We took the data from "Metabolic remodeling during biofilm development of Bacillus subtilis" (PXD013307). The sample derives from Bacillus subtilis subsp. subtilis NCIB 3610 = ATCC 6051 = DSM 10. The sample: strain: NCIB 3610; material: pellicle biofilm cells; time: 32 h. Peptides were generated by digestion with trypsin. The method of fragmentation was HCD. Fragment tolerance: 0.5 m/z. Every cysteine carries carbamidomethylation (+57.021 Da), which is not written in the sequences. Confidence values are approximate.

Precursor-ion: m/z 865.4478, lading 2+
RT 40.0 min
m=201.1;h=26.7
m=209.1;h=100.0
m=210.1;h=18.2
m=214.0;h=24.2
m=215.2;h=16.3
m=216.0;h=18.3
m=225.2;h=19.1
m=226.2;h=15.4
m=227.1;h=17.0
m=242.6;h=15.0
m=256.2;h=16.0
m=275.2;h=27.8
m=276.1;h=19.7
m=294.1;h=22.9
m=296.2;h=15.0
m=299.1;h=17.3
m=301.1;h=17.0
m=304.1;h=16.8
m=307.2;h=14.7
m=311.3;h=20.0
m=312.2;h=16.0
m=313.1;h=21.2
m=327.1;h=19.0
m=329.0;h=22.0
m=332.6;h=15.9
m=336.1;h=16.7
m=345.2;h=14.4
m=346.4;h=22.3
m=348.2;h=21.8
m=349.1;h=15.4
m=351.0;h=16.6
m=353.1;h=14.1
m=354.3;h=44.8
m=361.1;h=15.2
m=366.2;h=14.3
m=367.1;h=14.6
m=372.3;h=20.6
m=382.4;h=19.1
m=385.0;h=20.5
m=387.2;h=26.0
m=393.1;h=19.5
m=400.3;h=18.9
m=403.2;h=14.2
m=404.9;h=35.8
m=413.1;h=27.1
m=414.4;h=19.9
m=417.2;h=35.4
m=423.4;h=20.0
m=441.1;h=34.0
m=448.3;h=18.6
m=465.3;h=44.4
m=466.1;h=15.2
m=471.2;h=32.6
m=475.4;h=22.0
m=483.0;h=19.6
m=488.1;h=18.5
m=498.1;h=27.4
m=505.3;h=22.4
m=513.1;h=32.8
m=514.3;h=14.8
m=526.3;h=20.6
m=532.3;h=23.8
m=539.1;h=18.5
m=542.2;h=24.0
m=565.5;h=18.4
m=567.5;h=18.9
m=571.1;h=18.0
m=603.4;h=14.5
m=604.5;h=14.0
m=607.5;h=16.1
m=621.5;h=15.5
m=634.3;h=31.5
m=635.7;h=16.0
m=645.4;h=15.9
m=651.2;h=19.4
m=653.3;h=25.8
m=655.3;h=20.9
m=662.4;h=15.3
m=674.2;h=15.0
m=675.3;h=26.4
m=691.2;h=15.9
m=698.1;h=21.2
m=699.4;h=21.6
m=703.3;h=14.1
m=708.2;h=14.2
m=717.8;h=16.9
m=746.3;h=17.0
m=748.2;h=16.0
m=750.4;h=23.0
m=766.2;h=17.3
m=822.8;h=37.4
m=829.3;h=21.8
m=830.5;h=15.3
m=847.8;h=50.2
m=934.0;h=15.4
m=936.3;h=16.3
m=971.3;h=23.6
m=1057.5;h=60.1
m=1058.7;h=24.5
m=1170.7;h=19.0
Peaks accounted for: 209.1 = b2; 1057.5 = y10; 354.3 = b3-H2O; 441.1 = b4-H2O; 513.1 = y5; 1058.7 = y10 isotope; 542.2 = b5-H2O; 532.3 = a5; 329.0 = y3; 655.3 = b6-H2O; 372.3 = b3; 1170.7 = y11; 645.4 = a6; 514.3 = y5 isotope
Peptide call: HAYSTISQLSEAIGPR [90%]
Modifications: none | Formula: C75H120N22O25 | Monoisotopic mass: 1728.8795 Da | Precursor mass error: +0.9 ppm | Explained intensity: 21% | Protein's organism: Bacillus subtilis | Neutral mass: 1728.881 Da